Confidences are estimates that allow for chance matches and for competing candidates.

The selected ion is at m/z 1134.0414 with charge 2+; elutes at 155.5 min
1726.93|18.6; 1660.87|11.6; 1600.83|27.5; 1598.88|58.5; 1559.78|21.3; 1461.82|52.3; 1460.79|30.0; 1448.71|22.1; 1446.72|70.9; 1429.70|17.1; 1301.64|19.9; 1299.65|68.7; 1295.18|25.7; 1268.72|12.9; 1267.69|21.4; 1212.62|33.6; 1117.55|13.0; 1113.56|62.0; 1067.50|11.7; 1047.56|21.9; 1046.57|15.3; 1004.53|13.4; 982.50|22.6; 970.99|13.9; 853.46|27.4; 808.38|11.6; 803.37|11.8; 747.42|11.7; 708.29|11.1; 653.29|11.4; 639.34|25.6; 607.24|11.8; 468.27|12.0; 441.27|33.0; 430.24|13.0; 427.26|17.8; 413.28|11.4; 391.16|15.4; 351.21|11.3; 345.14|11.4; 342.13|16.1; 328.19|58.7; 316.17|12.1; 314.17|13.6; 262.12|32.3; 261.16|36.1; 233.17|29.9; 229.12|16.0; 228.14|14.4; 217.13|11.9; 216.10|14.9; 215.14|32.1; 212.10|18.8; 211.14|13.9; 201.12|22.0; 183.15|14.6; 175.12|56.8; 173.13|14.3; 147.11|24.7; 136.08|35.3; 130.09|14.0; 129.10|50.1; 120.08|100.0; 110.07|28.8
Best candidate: FNETDTLFSVMETLGNGVHR (prob. 90%)
Modified residues: none | Elemental formula: C98H151N27O33S | Theoretical neutral mass: 2266.0688 Da | Precursor error: -0.3 ppm | Matched intensity: 40% | Backbone bonds with an ion: 13 of 19 | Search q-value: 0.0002 | Protein match: Protein SDS23 (SDS24, Q5A744) | Measured neutral mass: 2266.068 Da
Interpreted peaks: 175.12: y1; 468.27: y4; 639.34: y6; 853.46: y8; 982.50: y9; 1113.56: y10; 1212.62: y11; 1299.65: y12; 1446.72: y13; 1559.78: y14; 1660.87: y15; 262.12: b2; 391.16: b3; 607.24: b5; 708.29: b6; 1429.70: y13-NH3; 803.37: b7-H2O; 345.14: NET internal; 110.07: imm H; 120.08: imm F

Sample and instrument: The sample originates from Candida albicans. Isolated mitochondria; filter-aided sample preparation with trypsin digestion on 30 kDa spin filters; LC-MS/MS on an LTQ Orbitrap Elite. The sample: material: isolated mitochondria; extract: FASP trypsin digest. Proteins were cut into peptides with trypsin. Acquisition: HCD on LTQ Orbitrap Elite.